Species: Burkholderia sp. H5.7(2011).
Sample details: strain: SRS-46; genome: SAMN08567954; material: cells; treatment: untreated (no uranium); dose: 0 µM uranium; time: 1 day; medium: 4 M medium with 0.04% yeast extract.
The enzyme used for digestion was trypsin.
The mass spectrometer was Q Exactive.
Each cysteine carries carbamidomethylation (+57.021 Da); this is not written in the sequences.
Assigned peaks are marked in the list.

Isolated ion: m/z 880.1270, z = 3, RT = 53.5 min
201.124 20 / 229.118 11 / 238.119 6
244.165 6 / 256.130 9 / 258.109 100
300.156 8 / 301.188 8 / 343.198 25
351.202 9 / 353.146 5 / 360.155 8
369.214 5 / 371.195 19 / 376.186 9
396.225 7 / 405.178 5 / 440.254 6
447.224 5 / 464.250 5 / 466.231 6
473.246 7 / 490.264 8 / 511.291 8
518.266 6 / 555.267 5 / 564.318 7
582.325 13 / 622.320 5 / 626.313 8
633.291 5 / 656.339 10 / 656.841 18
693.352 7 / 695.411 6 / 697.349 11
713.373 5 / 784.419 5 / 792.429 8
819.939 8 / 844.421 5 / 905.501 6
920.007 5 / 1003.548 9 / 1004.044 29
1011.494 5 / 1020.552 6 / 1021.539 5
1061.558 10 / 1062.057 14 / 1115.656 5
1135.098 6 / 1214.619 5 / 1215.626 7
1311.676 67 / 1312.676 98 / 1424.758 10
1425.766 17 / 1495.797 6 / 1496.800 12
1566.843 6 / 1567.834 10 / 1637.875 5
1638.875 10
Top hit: none found
Neutral mass: 2637.359 Da